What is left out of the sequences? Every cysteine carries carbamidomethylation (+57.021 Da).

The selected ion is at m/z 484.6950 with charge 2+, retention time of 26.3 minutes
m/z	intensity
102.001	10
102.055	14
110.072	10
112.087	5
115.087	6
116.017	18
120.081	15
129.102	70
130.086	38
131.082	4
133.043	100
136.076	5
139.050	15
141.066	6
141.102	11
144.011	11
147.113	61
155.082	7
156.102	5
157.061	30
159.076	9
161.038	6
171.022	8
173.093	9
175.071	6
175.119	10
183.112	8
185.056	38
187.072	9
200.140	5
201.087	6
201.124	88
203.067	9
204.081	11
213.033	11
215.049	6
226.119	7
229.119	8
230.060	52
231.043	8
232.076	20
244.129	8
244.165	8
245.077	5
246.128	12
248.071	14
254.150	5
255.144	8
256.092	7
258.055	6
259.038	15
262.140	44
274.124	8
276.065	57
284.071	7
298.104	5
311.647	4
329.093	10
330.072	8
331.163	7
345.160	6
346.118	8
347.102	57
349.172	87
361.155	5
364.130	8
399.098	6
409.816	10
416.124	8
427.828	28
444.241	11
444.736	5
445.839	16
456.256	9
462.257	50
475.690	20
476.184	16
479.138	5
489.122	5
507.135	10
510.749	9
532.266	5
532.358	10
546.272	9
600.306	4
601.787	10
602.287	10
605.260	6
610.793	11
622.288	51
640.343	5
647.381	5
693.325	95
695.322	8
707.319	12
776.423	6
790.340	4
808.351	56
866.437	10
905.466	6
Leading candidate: CDACLSDK (prob. 0.99)
Molecular formula: C36H61N11O16S2 | Cleavages seen: 7 of 7 | Protein match: Rho GTPase-activating protein 29 (ARHGAP29, Q52LW3) | Protein positions: 963-970 | Neutral mass: 967.375 Da | Order not fixed by the main ion series: none
Fragment ions:
m/z 129.102: y1-H2O+
m/z 130.086: y1-NH3+
m/z 133.043: a1+
m/z 147.113: y1+
m/z 159.076: internal-DA-CO
m/z 175.071: internal-SD-CO
m/z 183.112: internal-LS-H2O
m/z 185.056: internal-SD-H2O
m/z 187.072: internal-DA
m/z 201.124: internal-LS
m/z 203.067: internal-SD
m/z 204.081: internal-AC-CO
m/z 232.076: internal-AC
m/z 244.129: y2-H2O+
m/z 246.128: internal-CL-CO
m/z 248.071: a2+
m/z 258.055: b2-H2O+
m/z 262.140: y2+
m/z 274.124: internal-CL
m/z 276.065: b2+
m/z 311.647: y5++
m/z 329.093: b3-H2O+
m/z 331.163: y3-H2O+
m/z 345.160: internal-ACL
m/z 347.102: b3+
m/z 349.172: y3+
m/z 361.155: internal-CLS
m/z 444.241: y4-H2O+
m/z 462.257: y4+
m/z 475.690: parent-H2O++
m/z 476.184: parent-NH3++
m/z 479.138: a4+
m/z 489.122: b4-H2O+
m/z 507.135: b4+
m/z 605.260: y5-NH3+
m/z 622.288: y5+
m/z 693.325: y6+
m/z 790.340: y7-H2O+
m/z 808.351: y7+

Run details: This one is from Homo sapiens. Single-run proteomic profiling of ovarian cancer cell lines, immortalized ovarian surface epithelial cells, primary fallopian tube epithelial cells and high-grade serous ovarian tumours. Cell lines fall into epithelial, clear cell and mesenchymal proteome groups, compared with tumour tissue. Sample conditions: material: cell line; strain: OVCA433. Digestion of the proteins employed trypsin. The spectra were recorded with HCD fragmentation.